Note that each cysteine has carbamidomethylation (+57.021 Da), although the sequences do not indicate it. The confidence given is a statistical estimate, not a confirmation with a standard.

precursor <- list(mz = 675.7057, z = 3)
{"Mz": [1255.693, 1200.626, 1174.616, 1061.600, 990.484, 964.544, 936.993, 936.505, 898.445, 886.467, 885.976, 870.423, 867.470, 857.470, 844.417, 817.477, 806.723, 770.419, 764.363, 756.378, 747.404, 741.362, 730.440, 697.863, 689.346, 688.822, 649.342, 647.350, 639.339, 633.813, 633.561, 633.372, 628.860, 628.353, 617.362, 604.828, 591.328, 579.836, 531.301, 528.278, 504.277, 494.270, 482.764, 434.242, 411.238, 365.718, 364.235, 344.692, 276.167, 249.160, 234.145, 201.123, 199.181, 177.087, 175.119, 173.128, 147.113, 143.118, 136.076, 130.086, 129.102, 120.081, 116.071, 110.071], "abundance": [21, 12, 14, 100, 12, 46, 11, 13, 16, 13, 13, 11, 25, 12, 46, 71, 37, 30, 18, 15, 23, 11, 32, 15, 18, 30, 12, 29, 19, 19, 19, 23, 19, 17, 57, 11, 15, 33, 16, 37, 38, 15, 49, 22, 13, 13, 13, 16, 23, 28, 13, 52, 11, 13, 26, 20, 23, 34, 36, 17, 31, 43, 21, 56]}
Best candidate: IYHKLDPPPFSLIVETR (90%)
Modified residues: none
Monoisotopic mass: 2024.1095 Da
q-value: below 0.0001
Order taken from the database: I1-D6, V14-E15
Peak annotations: 110.071 [immonium H]; 120.081 [immonium F]; 136.076 [immonium Y]; 173.128 [internal SL-CO]; 175.119 [y1]; 201.123 [internal SL]; 249.160 [a2]; 276.167 [y2]; 434.242 [b7++]; 482.764 [b8++]; 494.270 [internal HKLD]; 504.277 [y4]; 531.301 [b9++]; 579.836 [y10++]; 604.828 [b10++]; 617.362 [y5]; 628.353 [y11++]; 628.860 [y11++ 13C]; 639.339 [b11-H2O++]; 730.440 [y6]; 770.419 [b6]; 817.477 [y7]; 867.470 [b7]; 1061.600 [y9]; 1255.693 [y11]
Probable second peptide in the scan: LHLPTAPPPLNEGESLVSR/3 at m/z 676.37, with 364.235 [b3]; 633.372 [b6]; 747.404 [y7]; 990.484 [y9]; 1200.626 [y11]

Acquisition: The study covers Homo sapiens and Mus musculus. Sample details: strain: C57BL/6; material: cerebellum; genotype: Sacs knockout; extract: whole tissue lysate (8 M urea); method: Orbitrap Exploris 480. The proteins underwent trypsin digestion. Precursors were fragmented using HCD.